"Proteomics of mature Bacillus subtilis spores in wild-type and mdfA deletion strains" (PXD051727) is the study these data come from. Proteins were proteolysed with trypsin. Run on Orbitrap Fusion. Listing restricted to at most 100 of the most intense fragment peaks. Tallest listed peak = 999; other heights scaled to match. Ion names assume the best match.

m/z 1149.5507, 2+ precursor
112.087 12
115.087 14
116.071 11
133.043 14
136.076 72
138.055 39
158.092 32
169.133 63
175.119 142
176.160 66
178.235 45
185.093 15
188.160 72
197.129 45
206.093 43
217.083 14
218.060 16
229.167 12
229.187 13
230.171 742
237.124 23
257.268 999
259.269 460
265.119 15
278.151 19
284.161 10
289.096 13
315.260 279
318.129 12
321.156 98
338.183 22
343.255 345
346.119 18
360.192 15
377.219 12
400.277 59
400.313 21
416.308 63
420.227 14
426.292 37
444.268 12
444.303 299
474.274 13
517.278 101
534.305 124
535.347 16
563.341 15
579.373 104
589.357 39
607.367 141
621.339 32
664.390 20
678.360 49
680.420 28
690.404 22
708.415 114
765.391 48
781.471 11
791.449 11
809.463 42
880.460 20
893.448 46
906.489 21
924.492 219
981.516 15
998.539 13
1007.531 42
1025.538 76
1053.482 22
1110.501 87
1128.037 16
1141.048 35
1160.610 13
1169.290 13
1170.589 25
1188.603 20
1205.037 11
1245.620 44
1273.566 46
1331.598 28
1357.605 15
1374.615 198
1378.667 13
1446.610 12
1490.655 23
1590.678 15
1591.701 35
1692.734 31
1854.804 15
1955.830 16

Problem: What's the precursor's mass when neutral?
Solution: 2297.087 Da. Working: subtract the proton mass 1.00728 from the m/z, then multiply by 2.

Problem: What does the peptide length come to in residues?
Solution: Residue count: 18.

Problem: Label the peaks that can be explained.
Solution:
175.119,y1+ +R
338.183,y2+ +Y
534.305,y4+ +PV
621.339,y5+ +S
678.360,y6+ +G
765.391,y7+ +S
893.448,y8+ +Q
1053.482,y9+ +C[+57.0215]
1110.501,y10+ +G
1273.566,y11+ +Y
1374.615,y12+ +T
1590.678,y14+ +TD
1854.804,y16+ +YT
343.255,b1+ +[+229.1629]-L
444.303,b2+ +T
607.367,b3+ +Y
708.415,b4+ +T
809.463,b5+ +T
924.492,b6+ +D
1025.538,b7+ +T
1188.603,b8+ +Y
1245.620,b9+ +G
158.092,y1-NH3+
321.156,y2-NH3+
420.227,y3-NH3+
517.278,y4-NH3+
426.292,b2-H2O+
589.357,b3-H2O+
690.404,b4-H2O+
791.449,b5-H2O+
1007.531,b7-H2O+
1170.589,b8-H2O+
315.260,a1+
416.308,a2+
579.373,a3+
680.420,a4+
781.471,a5+
1160.610,a8+
1141.048,precursor-NH3++
169.133,int(PV-CO)
185.093,int(SP)
197.129,int(PV)
217.083,int(TD)
218.060,int(GC[+57.0215])
237.124,int(TY-CO)
265.119,int(TY)
284.161,int(SPV)
289.096,int(C[+57.0215]Q)
318.129,int(TTD)
346.119,int(GC[+57.0215]Q)
360.192,int(PVY)
112.087,immonium R-NH3
133.043,immonium C(cam)
136.076,immonium Y
230.171,cleaved tag

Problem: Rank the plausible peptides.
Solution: [+229.1629]-LTYTTDTYGC[+57.0215]QSGSPVYR
Probability: 0.99

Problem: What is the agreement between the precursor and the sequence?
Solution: A theoretical m/z of 1149.5491 puts the error at +1.4 ppm.

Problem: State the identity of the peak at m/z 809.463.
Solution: Assignment for m/z 809.463: b5+, i.e. the first 5 residues (LTYTT), charge 1+.